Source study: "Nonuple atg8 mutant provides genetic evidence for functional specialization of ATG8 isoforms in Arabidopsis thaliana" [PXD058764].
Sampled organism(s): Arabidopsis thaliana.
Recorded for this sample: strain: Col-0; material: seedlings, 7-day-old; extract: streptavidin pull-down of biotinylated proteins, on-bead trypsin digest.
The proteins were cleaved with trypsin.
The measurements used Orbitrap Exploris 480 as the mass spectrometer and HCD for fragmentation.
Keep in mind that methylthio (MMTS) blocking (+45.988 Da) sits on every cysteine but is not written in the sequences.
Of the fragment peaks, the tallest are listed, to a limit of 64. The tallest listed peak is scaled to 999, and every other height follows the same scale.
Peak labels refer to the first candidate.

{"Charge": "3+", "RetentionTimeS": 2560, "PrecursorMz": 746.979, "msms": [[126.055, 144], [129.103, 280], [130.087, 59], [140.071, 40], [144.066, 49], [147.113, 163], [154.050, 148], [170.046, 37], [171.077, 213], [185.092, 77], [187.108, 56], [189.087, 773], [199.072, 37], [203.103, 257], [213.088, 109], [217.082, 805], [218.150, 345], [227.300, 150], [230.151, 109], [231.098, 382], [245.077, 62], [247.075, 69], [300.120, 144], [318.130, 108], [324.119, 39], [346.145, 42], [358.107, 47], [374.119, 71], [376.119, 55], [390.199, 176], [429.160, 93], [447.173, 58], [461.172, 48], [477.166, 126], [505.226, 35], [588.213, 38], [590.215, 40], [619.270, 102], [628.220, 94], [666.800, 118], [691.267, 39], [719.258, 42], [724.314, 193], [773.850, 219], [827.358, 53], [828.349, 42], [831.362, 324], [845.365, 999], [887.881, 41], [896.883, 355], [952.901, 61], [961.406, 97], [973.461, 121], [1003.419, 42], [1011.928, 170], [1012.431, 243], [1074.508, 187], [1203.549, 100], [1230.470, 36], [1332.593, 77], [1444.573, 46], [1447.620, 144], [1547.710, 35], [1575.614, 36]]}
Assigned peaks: 147.113 y1; 218.150 y2; 390.199 y4; 505.226 y5; 619.270 y6; 845.365 y8; 973.461 y9; 1074.508 y10; 1203.549 y11; 1332.593 y12; 666.800 y12^2; 1447.620 y13; 724.314 y13^2; 773.850 y14^2; 831.362 y15^2; 896.883 y16^2; 961.406 y17^2; 1011.928 y18^2; 217.082 b2; 318.130 b3; 447.173 b4; 129.103 y1-H2O; 130.087 y1-NH3; 827.358 y8-H2O; 887.881 y16-H2O^2; 1003.419 y18-NH3^2; 199.072 b2-H2O; 300.120 b3-H2O; 429.160 b4-H2O; 189.087 a2; 203.103 ET-CO internal; 213.088 ET-H2O internal; 230.151 TK internal; 231.098 ET internal; 245.077 DE internal; 247.075 MD internal; 346.145 MDV internal; 358.107 EMD-H2O internal; 374.119 DEE internal; 376.119 EMD internal; 461.172 MDVD internal; 477.166 TEMD internal; 628.220 PENDGD internal; 1012.431 y18^2 13C
Candidate: SETEMDVDEETKPENDGDAK
Assignment confidence: 99%
Modified residues: none | Elemental formula: C88H139N23O43S | Intensity explained: 86% | Bonds covered: 16 of 19 | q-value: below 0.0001 | Neutral mass: 2237.915 Da